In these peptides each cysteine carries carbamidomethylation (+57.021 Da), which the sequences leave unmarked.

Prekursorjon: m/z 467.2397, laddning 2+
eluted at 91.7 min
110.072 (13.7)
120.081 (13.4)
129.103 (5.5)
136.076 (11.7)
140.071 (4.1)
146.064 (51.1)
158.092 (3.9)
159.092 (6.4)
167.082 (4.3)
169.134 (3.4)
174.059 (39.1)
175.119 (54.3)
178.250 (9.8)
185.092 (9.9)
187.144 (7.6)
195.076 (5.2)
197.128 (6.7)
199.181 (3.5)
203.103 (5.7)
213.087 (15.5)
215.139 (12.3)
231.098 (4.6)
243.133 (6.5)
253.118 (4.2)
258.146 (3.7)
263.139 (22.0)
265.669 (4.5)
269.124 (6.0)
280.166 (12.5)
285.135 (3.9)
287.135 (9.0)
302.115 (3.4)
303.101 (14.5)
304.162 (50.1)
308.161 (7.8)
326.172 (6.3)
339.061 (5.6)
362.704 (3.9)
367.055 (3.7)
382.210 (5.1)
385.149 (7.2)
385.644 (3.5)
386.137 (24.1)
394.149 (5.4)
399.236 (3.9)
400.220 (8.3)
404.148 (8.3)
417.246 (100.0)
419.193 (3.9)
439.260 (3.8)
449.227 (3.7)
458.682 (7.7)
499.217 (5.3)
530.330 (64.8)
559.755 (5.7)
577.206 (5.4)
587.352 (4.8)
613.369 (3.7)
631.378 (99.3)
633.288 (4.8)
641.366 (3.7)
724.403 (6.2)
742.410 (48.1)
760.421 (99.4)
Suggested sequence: [+42.0106]-METLLER (0.99)
Calculated monoisotopic mass: 932.4637 Da; Precursor error: +1.2 ppm; Matched intensity: 75%; Bonds covered: 6 of 6; Neutral mass: 932.465 Da; Residues the ladder does not order: none
Peak identities: y1 (175.119) | y2 (304.162) | y3 (417.246) | y4 (530.330) | y4^2+ (265.669) | y5 (631.378) | y6 (760.421) | b1 (174.059) | b2 (303.101) | b3 (404.148) | y1-NH3 (158.092) | y2-NH3 (287.135) | y3-H2O (399.236) | y3-NH3 (400.220) | y5-H2O (613.369) | y6-H2O (742.410) | b3-H2O (386.137) | a1 (146.064) | int(TL-CO) (187.144) | int(TL-H2O) (197.128) | int(ET-CO) (203.103) | int(ET-H2O) (213.087) | int(TL) (215.139) | int(ET) (231.098) | int(LE) (243.133)

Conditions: Taxonomy: Moorella thermoacetica ATCC 39073. Sample details: strain: ATCC 39073. The digesting enzyme was trypsin. Instrument and fragmentation method: Orbitrap Fusion Lumos, HCD.